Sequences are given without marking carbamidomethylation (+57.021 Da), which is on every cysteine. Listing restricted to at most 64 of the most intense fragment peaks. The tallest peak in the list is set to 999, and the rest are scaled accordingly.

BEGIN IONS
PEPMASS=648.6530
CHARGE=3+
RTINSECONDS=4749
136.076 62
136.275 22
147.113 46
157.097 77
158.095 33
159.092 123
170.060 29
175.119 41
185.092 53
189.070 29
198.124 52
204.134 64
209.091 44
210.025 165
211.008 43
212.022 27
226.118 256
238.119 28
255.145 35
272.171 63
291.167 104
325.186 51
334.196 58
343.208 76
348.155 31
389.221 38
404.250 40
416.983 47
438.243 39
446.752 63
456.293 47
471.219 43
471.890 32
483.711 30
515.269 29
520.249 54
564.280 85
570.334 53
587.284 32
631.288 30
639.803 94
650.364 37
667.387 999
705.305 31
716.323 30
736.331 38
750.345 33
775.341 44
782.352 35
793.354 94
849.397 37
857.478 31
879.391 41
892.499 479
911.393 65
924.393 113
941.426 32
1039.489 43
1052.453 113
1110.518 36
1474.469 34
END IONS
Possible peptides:
  SPYKEMGMQPQPNLAPR: confident
Elemental formula: C84H134N24O25S2
Peak labels: y1 at 175.119; y2 at 272.171; y3 at 343.208; y4 at 456.293; y5 at 570.334; y6 at 667.387; y6^2+ at 334.196; y8 at 892.499; y8^2+ at 446.752; b2 at 185.092; b3 at 348.155; b6 at 736.331; b7 at 793.354; b8 at 924.393; b9 at 1052.453; y2-NH3 at 255.145; y6-NH3 at 650.364; y8-NH3^2+ at 438.243; b5-H2O at 587.284; b7-H2O at 775.341; a2 at 157.097; int MG at 189.070; int QP-CO at 198.124; int QP at 226.118; int PNL at 325.186; immonium Y at 136.076

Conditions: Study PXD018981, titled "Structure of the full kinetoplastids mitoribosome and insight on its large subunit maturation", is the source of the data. Species in the dataset: Leishmania tarentolae and Trypanosoma cruzi cruzi. Digestion: trypsin. Acquisition was done on Q Exactive.